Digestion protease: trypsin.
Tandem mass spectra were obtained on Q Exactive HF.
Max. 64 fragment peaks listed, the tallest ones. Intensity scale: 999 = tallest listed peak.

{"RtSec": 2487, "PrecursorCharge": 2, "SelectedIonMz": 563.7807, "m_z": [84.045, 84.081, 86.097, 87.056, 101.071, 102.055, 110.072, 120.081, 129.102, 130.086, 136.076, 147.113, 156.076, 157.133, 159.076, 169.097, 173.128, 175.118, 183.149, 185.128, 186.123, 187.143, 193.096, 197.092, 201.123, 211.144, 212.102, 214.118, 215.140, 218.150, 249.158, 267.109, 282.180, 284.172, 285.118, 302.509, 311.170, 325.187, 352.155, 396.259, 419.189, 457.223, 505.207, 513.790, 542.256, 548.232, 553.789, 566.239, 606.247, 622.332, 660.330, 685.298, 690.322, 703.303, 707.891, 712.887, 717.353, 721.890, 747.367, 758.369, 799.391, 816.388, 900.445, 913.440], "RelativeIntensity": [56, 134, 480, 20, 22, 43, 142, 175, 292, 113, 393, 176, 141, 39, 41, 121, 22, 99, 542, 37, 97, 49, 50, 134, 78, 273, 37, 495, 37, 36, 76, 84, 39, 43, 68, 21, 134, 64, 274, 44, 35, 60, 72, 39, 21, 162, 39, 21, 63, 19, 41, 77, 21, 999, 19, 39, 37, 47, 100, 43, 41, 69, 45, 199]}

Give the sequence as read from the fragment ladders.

Precursor (2+) at m/z 563.7807: neutral mass 1125.547 Da.

y series from the C-terminal end, starting value H2O + H+ (19.018):
y1 156.076: +137.058 = H
y2 285.118: +129.042 = E
y4 505.207: +220.089 = a gap, perhaps G + Y
y5 606.247: +101.040 = T
y6 703.303: +97.056 = P
y7 816.388: +113.085 = L/I
y8 913.440: +97.052 = P
Final y -> MH+: 213.11 = a gap, perhaps G + R, or N + V

b series read N-terminus first; origin at a proton (1.007):
b2 214.118: +213.111 = a gap, perhaps G + R, or N + V
b3 311.170: +97.052 = P

Putting the steps together: [213.111 Da]PLPT[220.089 Da]EH. This is not a full sequence. Leu and Ile weigh the same, so both are written L.

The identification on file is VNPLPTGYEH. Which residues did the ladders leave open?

VN weighs 213.111, for the gap of 213.111.
GY weighs 220.085, for the gap of 220.089.
Its calculated mass is 1125.545 Da, and the precursor gives 1125.547.

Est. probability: 99%
Assigned peaks: 156.076: y1, 285.118: y2, 505.207: y4, 606.247: y5, 703.303: y6, 352.155: y6 2+, 816.388: y7, 913.440: y8, 457.223: y8 2+, 214.118: b2, 311.170: b3, 267.109: y2-H2O, 685.298: y6-H2O, 197.092: b2-NH3, 186.123: a2, 159.076: internal TG, 183.149: internal PL-CO, 211.144: internal PL, 212.102: internal NP, 325.187: internal NPL, 419.189: internal PTGY, 548.232: internal PTGYE, 84.045: imm. E-H2O, 86.097: imm. L/I, 87.056: imm. N, 102.055: imm. E, 110.072: imm. H, 136.076: imm. Y
Likely also present: YIEHFVTGSLEEHK/3 at m/z 563.61, with 147.113: y1, 284.172: y2, 542.256: y4, 690.322: b5, 799.391: y7, 900.445: y8